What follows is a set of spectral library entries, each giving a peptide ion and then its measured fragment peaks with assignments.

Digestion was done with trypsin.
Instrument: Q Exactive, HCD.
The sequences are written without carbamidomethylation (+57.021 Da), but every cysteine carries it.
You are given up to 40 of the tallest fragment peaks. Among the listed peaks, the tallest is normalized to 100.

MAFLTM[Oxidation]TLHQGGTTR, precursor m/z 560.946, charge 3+
120.081	100	imm. F
129.102	32	?
130.069	25	?
130.086	11	?
136.076	17	?
147.113	16	?
158.093	6	y1-NH3
169.134	11	?
172.116	7	?
173.129	10	?
175.090	43	a2
175.119	21	y1
184.108	6	?
185.092	6	?
187.144	7	?
191.118	12	int. AF-CO
203.085	28	b2
212.103	17	?
217.137	12	?
219.113	9	int. AF
233.133	10	?
233.166	17	int. FL-CO
249.091	9	int. TM[Oxidation]
252.110	7	?
261.161	6	int. FL
350.153	10	b3
378.691	14	y7²⁺
390.210	7	?
491.258	25	y5
576.274	13	?
577.800	12	y11-CH4SO²⁺
602.291	7	y6-NH3
609.799	6	y11²⁺
619.317	31	y6
756.376	40	y7
762.356	8	?
869.462	13	y8
970.507	14	y9
1053.547	9	y10-CH4SO
1154.596	9	y11-CH4SO
Reliability: 99%